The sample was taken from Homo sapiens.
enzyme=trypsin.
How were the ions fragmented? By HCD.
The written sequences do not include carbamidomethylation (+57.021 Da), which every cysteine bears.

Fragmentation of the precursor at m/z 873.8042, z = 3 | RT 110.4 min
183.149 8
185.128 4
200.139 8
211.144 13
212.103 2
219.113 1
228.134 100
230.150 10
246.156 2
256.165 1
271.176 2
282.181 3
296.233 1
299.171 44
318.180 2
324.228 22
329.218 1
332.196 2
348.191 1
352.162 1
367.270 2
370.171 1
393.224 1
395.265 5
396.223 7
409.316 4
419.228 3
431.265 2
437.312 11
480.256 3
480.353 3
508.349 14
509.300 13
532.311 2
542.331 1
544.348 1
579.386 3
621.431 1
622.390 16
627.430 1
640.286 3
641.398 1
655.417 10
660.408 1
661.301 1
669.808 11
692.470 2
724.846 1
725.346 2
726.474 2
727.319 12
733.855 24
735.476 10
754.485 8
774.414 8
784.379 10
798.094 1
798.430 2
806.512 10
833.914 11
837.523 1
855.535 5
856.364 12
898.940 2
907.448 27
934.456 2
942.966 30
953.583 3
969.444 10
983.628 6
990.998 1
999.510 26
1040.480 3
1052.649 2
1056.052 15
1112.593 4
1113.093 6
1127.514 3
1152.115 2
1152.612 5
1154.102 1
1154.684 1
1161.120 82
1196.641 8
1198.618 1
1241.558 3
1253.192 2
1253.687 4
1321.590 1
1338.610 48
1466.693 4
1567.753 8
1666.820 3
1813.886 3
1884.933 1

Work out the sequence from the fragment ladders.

Precursor record: m/z 873.8042 | charge 3+ | neutral mass 2618.391 Da.

From a start of water plus a proton (19.018), the y ions read from the C-terminal end:
y2 246.156: +227.138 = a gap that fits A + R, or L/I + N, or Q + V (order open)
y3 393.224: +147.068 = F
y4 480.256: +87.032 = S
y5 640.286: +160.030 = C(+57.02)
y6 727.319: +87.033 = S
y7 856.364: +129.045 = E
y8 969.444: +113.080 = L/I
y9 1040.480: +71.036 = A
y10 1127.514: +87.034 = S
y11 1241.558: +114.044 = N
y12 1338.610: +97.052 = P
y13 1466.693: +128.083 = K
y14 1567.753: +101.060 = T
y15 1666.820: +99.067 = V
y16 1813.886: +147.066 = F
y17 1884.933: +71.047 = A
Remainder from the last y ion to MH+: 734.47 = a gap that this step does not resolve

Take a proton (1.007) as the start and read the b series from the N-terminus:
b2 228.134: +227.127 = a gap that fits A + R, or L/I + N, or Q + V (order open)
b3 299.171: +71.037 = A
b4 396.223: +97.052 = P
b6 622.390: +226.167 = possibly L/I + L/I
b7 735.476: +113.086 = L/I
b8 806.512: +71.036 = A
b9 953.583: +147.071 = F
b10 1052.649: +99.066 = V

These steps get as far as [gap 227.127]AP[gap 226.167]LAFVTKPNSALESCSF[gap 227.138], leaving the gaps open. L is written for L/I.

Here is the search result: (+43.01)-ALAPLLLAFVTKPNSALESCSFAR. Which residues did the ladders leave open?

Gap 227.127 -> (+43.01)-AL (227.127)
Gap 226.167 -> LL (226.168)
Gap 227.138 -> AR (227.138)
The peptide's calculated mass is 2618.389 Da.

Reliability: 99%
Identified fragments: b(2) 228.134, y(21)²⁺ 1161.120, y(12) 1338.610, b(3) 299.171, y(17)²⁺ 942.966, y(16)²⁺ 907.448, y(18)²⁺ 999.510, y(13)²⁺ 733.855, internal-PLL 324.228, b(6) 622.390, y(19)²⁺ 1056.052, internal-PLLLA 508.349, internal-PL 211.144, y(7) 856.364, y(6) 727.319, internal-PLLL 437.312, y(12)²⁺ 669.808, y(15)²⁺ 833.914, y(8) 969.444, b(7) 735.476, b(8) 806.512, internal-TK 230.150, y(14)²⁺ 784.379, internal-PLLLAF 655.417, a(2) 200.139, internal-PL-CO 183.149, y(14) 1567.753, y(22)²⁺ 1196.641, y(21)³⁺ 774.414, b(4) 396.223, y(20)²⁺ iso1 1113.093, internal-LAPL 395.265, y(21)-NH3²⁺ 1152.612, y(13) 1466.693, internal-LA 185.128, y(20)²⁺ 1112.593, y(5) 640.286, y(9) 1040.480, y(10) 1127.514, y(4) 480.256, y(15) 1666.820, b(9) 953.583, internal-AFVT 419.228, y(11) 1241.558, y(16) 1813.886, internal-LAP 282.181, y(21)-H2O²⁺ 1152.115, y(22)³⁺ iso1 798.430, a(3) 271.176, internal-LAFV 431.265, y(13)-NH3²⁺ 725.346, internal-PN 212.103, b(10) 1052.649, y(2) 246.156, y(16)-NH3²⁺ 898.940, y(17)-NH3²⁺ 934.456, internal-LAF 332.196, internal-AFV 318.180, y(13)-H2O²⁺ 724.846, internal-VTK 329.218, internal-FVT 348.191, y(18)-NH3²⁺ 990.998, y(17) 1884.933, y(3) 393.224, y(12)-NH3²⁺ 661.301, internal-PNSA 370.171, y(12)-NH3 1321.590, internal-AF 219.113, b(12)²⁺ 641.398, y(22)³⁺ 798.094